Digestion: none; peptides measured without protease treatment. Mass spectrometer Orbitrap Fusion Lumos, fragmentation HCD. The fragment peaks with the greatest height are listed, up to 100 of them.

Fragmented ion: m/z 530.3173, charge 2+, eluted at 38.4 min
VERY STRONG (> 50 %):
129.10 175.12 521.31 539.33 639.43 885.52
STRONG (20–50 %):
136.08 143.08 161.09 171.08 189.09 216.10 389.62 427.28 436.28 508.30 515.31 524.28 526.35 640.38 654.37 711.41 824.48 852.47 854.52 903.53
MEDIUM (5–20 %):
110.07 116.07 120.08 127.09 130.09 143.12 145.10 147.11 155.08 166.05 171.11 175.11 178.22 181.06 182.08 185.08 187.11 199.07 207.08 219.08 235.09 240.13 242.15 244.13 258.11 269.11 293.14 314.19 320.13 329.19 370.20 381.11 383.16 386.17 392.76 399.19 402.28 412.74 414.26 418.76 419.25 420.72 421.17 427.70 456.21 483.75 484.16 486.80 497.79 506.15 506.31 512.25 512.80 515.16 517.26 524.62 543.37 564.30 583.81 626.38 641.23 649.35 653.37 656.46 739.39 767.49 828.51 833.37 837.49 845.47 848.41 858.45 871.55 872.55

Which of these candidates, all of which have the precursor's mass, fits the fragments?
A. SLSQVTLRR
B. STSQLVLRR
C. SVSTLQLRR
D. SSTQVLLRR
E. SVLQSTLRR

Option B, STSQLVLRR.

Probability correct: 99%
Assignments: 175.12 is y1, 885.52 is b8, 521.31 is prec-H2O++, 639.43 is y5-NH3, 854.52 is y7-NH3, 526.35 is y4-NH3, 189.09 is b2, 436.28 is y7++, 427.28 is y3-NH3, 161.09 is a2, 171.08 is b2-H2O, 767.49 is y6-NH3, 258.11 is b3-H2O, 543.37 is y4, 517.26 is b5, 656.46 is y5, 386.17 is b4-H2O, 486.80 is y8++, 871.55 is y7, 314.19 is y2-NH3, 392.76 is y6++